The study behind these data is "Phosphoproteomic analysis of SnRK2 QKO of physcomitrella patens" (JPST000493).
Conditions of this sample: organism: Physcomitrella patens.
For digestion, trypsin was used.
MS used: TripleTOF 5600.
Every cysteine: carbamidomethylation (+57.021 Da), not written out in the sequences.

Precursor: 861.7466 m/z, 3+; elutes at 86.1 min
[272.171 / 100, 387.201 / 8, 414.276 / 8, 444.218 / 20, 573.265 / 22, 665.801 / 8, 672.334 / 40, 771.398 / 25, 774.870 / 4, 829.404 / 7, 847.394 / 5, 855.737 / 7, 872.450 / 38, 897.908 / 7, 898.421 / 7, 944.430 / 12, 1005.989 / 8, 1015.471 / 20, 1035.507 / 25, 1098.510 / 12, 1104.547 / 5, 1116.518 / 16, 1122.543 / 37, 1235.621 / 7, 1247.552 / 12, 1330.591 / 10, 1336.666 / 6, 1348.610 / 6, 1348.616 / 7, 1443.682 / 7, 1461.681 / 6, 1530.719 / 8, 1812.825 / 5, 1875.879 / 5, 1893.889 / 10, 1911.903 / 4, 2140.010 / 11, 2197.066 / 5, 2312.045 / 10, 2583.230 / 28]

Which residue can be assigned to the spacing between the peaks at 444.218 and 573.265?
The distance between the peaks is 129.047, which fits the residue mass of glutamate (E), 129.043.

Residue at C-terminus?
Arginine, R.

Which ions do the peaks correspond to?
272.17: y2 +PR
387.20: y3 +D
444.22: y4 +G
573.27: y5 +E
672.33: y6 +V
771.40: y7 +V
872.45: y8 +T
1035.51: y9 +Y
1122.54: y10 +S
1235.62: y11 +L
1336.67: y12 +T
829.40: b7
944.43: b8 +D
1015.47: b9 +A
1116.52: b10 +T
1247.55: b11 +M
1348.61: b12 +T
1461.68: b13 +L
774.87: b14++ +S
1812.83: b16 +YT
1911.90: b17 +V
1005.99: b18++ +V
2140.01: b19 +E
2197.07: b20 +G
2312.05: b21 +D
1104.55: y10-H2O
1098.51: b10-H2O
1330.59: b12-H2O
665.80: b12-H2O++
1443.68: b13-H2O
1530.72: b14-H2O
847.39: b15-H2O++
897.91: b16-H2O++
898.42: b16-NH3++
1893.89: b17-H2O
855.74: precursor-H2O+++
2583.23: precursor

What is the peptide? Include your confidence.
ERLDTVDDATMTLSYTVVEGDPR [firm, 99%]

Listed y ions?
y2, y3, y4, y5, y6, y7, y8, y9, y10, y11 and y12.

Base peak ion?
The m/z 272.171 peak is y2, meaning the last 2 residues (PR), charge 1+.